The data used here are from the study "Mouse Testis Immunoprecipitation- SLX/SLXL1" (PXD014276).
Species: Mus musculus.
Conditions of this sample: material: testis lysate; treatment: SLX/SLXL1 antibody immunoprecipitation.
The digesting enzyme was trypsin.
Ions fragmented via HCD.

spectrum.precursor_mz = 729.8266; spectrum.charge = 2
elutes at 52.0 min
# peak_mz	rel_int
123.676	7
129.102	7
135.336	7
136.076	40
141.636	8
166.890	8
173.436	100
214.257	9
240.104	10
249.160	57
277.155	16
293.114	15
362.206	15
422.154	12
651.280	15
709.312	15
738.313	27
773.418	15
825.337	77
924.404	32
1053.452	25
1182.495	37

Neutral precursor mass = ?
In daltons, 1457.639, from (m/z − 1.00728) × 2.

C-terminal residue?
Lysine (K).

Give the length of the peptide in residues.
A total of 12 residues.

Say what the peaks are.
y3 362.206 | y5 651.280 | y6 738.313 | y7 825.337 | y8 924.404 | y9 1053.452 | y10 1182.495 | b2 277.155 | y1-H2O 129.102 | a2 249.160 | internal YE 293.114 | internal YEE 422.154 | immonium Y 136.076

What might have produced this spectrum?
LYEEVSSC[Carbamidomethyl]ENTK
Confidence: 0.99

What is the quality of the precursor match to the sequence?
Computed m/z 729.8245, giving +2.9 ppm error.